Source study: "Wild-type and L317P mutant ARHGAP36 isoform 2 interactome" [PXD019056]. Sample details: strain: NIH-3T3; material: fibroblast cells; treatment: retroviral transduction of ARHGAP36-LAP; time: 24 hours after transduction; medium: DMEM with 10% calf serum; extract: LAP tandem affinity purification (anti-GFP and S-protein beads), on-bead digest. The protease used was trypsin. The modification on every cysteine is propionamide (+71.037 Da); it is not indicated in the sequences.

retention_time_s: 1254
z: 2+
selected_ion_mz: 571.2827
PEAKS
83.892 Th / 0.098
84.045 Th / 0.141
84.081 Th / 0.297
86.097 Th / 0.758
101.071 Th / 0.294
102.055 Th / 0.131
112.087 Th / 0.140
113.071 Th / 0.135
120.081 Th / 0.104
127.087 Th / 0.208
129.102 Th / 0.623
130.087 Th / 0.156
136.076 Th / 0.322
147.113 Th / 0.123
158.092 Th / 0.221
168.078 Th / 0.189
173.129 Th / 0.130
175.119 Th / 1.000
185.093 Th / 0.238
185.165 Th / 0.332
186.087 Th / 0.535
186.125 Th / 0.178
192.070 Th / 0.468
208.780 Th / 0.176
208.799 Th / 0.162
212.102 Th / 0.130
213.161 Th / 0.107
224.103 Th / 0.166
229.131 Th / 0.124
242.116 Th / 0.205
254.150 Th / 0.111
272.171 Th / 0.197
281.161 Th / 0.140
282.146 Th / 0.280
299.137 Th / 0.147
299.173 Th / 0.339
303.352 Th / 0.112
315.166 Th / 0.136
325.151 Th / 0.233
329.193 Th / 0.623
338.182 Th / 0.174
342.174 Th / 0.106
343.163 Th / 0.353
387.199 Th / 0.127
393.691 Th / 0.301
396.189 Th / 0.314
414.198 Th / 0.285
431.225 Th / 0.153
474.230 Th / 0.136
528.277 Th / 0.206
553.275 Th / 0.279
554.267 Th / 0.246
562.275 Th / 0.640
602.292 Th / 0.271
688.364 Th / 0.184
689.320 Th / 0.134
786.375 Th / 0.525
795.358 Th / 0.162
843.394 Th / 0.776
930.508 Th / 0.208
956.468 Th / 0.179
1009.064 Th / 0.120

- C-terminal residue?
  Arginine [R].

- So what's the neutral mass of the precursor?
  1140.551 Da = 2 × (m/z − 1.00728).

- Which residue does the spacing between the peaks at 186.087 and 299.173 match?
  The match is leucine or isoleucine (L/I): gap 113.086, residue mass 113.084.

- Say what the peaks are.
  175.119 = y1 +R, 272.171 = y2 +P, 329.193 = y3 +G, 602.292 = y6 +GTD, 689.320 = y7 +S, 786.375 = y8 +P, 393.691 = y8++, 843.394 = y9 +G, 186.087 = b2 +QG, 299.173 = b3 +L, 168.078 = b2-H2O, 281.161 = b3-H2O, 282.146 = b3-NH3, 338.182 = b4-H2O, 795.358 = b9-H2O, 101.071 = a1, 158.092 = a2, 562.275 = parent-H2O++, 185.093 = internal-PS, 299.137 = internal-GPSG, 343.163 = internal-PSGT, 84.045 = imm. Q-NH3, 86.097 = imm. L/I, 112.087 = imm. R-NH3

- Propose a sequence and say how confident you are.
  QGLGPSGTDGPR
Confidence in the match: firm
Runners-up: none in contention

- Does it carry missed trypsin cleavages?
  Missed cleavages: none.